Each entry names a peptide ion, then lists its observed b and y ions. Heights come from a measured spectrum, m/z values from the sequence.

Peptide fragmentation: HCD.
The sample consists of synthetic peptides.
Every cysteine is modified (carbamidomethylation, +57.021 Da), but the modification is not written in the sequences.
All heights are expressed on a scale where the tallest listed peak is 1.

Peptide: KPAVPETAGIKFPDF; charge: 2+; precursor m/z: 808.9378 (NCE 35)
166.086 → 0.04 <y1>, 226.155 → 0.17 <b2>, 281.113 → 0.18 <y2>
297.192 → 0.13 <b3>, 378.166 → 1.00 <y3>, 396.261 → 0.70 <b4>
426.235 → 0.02 <b9(2+)>, 493.313 → 0.01 <b5>, 525.234 → 0.24 <y4>
620.358 → 0.11 <b12(2+)>, 622.356 → 0.04 <b6>, 653.329 → 0.12 <y5>
668.885 → 0.03 <b13(2+)>, 723.404 → 0.05 <b7>, 726.398 → 0.02 <b14(2+)>
766.413 → 0.02 <y6>, 794.441 → 0.06 <b8>, 823.435 → 0.03 <y7>
851.462 → 0.09 <b9>, 964.546 → 0.23 <b10>, 995.520 → 0.02 <y9>
1092.641 → 0.08 <b11>, 1221.615 → 0.15 <y11>, 1239.710 → 0.11 <b12>

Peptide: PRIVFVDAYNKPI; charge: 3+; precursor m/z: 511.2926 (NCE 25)
132.102 → 0.02 <y1>, 229.155 → 0.21 <y2>, 233.660 → 0.03 <b4(2+)>
254.161 → 0.03 <b2>, 307.195 → 0.20 <b5(2+)>, 317.682 → 0.12 <y5(2+)>
353.200 → 0.09 <y6(2+)>, 356.729 → 0.10 <b6(2+)>, 357.250 → 0.11 <y3>
367.245 → 0.03 <b3>, 410.714 → 0.06 <y7(2+)>, 414.242 → 0.56 <b7(2+)>
449.761 → 0.11 <b8(2+)>, 460.248 → 0.03 <y8(2+)>, 466.314 → 0.31 <b4>
471.293 → 0.34 <y4>, 613.382 → 1.00 <b5>, 634.356 → 0.40 <y5>
652.362 → 0.05 <b11(2+)>, 700.888 → 0.02 <b12(2+)>, 705.393 → 0.20 <y6>
712.450 → 0.24 <b6>, 820.420 → 0.38 <y7>, 827.477 → 0.30 <b7>
898.515 → 0.17 <b8>, 919.488 → 0.03 <y8>, 1061.578 → 0.01 <b9>
1175.621 → 0.02 <b10>

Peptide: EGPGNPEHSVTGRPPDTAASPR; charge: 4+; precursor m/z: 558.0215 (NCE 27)
187.071 → 0.01 <b2>, 430.241 → 0.01 <y4>, 516.934 → 0.13 <y15(3+)>
559.948 → 0.02 <y16(3+)>, 562.794 → 0.04 <y11(2+)>, 592.299 → 1.00 <y17(3+)>
602.326 → 0.02 <y6>, 613.318 → 0.18 <y12(2+)>, 624.294 → 0.01 <b19(3+)>
630.314 → 0.08 <y18(3+)>, 649.321 → 0.09 <y19(3+)>, 653.305 → 0.07 <b20(3+)>
662.852 → 0.04 <y13(2+)>, 681.672 → 0.11 <y20(3+)>, 700.679 → 0.04 <y21(3+)>
706.368 → 0.10 <y14(2+)>, 774.898 → 0.03 <y15(2+)>

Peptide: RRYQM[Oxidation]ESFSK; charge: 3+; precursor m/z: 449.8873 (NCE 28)
147.113 → 0.59 <y1>, 157.108 → 0.04 <b2(2+)>, 234.145 → 0.40 <y2>
313.210 → 0.03 <b2>, 381.213 → 0.04 <y3>, 440.708 → 0.18 <b6(2+)>
468.245 → 0.14 <y4>, 476.273 → 0.05 <b3>, 484.224 → 0.40 <b7(2+)>
557.759 → 0.76 <b8(2+)>, 597.288 → 0.09 <y5>, 601.275 → 1.00 <b9(2+)>

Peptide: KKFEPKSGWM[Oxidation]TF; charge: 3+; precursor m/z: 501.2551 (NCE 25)
129.102 → 0.17 <b2(2+)>, 166.086 → 0.61 <y1>, 257.197 → 0.06 <b2>
267.134 → 0.61 <y2>, 379.732 → 0.10 <b6(2+)>, 404.266 → 0.04 <b3>
414.169 → 0.03 <y3>, 423.248 → 0.02 <b7(2+)>, 451.758 → 0.03 <b8(2+)>
485.229 → 0.02 <y8(2+)>, 533.308 → 0.35 <b4>, 544.798 → 0.28 <b9(2+)>
618.316 → 1.00 <b10(2+)>, 630.361 → 0.03 <b5>, 668.840 → 0.91 <b11(2+)>
687.332 → 0.01 <y11(2+)>, 744.302 → 0.01 <y6>, 758.456 → 0.02 <b6>

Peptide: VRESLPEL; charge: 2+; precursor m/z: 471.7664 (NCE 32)
132.102 → 0.22 <y1>, 256.177 → 0.02 <b2>, 261.145 → 0.03 <y2>
341.698 → 0.02 <b6(2+)>, 358.197 → 0.18 <y3>, 385.219 → 0.02 <b3>
472.251 → 0.19 <b4>, 585.336 → 1.00 <b5>, 682.388 → 0.02 <b6>
811.431 → 0.41 <b7>

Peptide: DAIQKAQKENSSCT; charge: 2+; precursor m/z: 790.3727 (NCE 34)
120.066 → 0.04 <y1>, 187.071 → 0.63 <b2>, 280.096 → 1.00 <y2>
300.155 → 0.94 <b3>, 367.128 → 0.16 <y3>, 428.214 → 0.23 <b4>
454.160 → 0.07 <y4>, 506.775 → 0.03 <b9(2+)>, 556.309 → 0.06 <b5>
563.796 → 0.05 <b10(2+)>, 568.203 → 0.06 <y5>, 576.769 → 0.11 <y10(2+)>
607.312 → 0.06 <b11(2+)>, 627.346 → 0.30 <b6>, 640.799 → 0.13 <y11(2+)>
650.828 → 0.08 <b12(2+)>, 697.246 → 0.03 <y6>, 697.341 → 0.10 <y12(2+)>
730.844 → 0.06 <b13(2+)>, 732.859 → 0.09 <y13(2+)>, 755.405 → 0.19 <b7>
825.341 → 0.22 <y7>, 883.500 → 0.05 <b8>, 953.399 → 0.12 <y8>
1012.542 → 0.05 <b9>, 1024.436 → 0.36 <y9>, 1126.585 → 0.06 <b10>
1152.531 → 0.21 <y10>, 1213.617 → 0.01 <b11>

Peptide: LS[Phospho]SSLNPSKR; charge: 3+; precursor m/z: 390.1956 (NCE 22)
175.119 → 0.10 <y1>, 244.153 → 0.37 <y4(2+)>, 281.090 → 0.17 <b2>
301.174 → 0.14 <y5(2+)>, 303.214 → 0.05 <y2>, 357.716 → 0.14 <y6(2+)>
401.233 → 0.34 <y7(2+)>, 444.749 → 0.66 <y8(2+)>, 455.154 → 0.12 <b4>
487.299 → 1.00 <y4>, 528.248 → 0.39 <y9(2+)>, 601.342 → 0.43 <y5>
714.426 → 0.09 <y6>